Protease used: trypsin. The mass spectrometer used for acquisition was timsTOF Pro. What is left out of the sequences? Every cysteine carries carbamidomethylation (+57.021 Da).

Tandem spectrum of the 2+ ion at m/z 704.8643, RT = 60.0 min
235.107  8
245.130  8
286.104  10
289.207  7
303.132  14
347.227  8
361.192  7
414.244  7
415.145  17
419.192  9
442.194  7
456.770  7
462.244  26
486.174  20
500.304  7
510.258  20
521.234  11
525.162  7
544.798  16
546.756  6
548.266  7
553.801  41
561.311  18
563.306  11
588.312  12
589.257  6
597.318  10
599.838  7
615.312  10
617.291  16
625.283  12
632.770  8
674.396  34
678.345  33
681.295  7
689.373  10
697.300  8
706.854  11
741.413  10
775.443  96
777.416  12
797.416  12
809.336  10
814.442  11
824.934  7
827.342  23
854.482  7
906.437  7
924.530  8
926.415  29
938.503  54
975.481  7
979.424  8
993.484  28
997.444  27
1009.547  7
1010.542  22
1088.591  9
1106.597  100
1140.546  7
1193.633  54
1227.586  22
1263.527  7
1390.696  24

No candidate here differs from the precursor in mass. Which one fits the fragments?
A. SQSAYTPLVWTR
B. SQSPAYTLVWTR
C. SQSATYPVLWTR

B, peptide SQSPAYTLVWTR. The number of matched b and y ions is 8 for A, 11 for B and 7 for C.

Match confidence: 99%
Ion assignments: [(462.24, "y3"), (561.31, "y4"), (674.40, "y5"), (775.44, "y6"), (938.50, "y7"), (1009.55, "y8"), (1106.60, "y9"), (553.80, "y9^2"), (1193.63, "y10"), (597.32, "y10^2"), (303.13, "b3"), (1088.59, "y9-H2O"), (544.80, "y9-H2O^2"), (588.31, "y10-H2O^2"), (286.10, "b3-NH3"), (235.11, "internal AY"), (419.19, "internal SPAY")]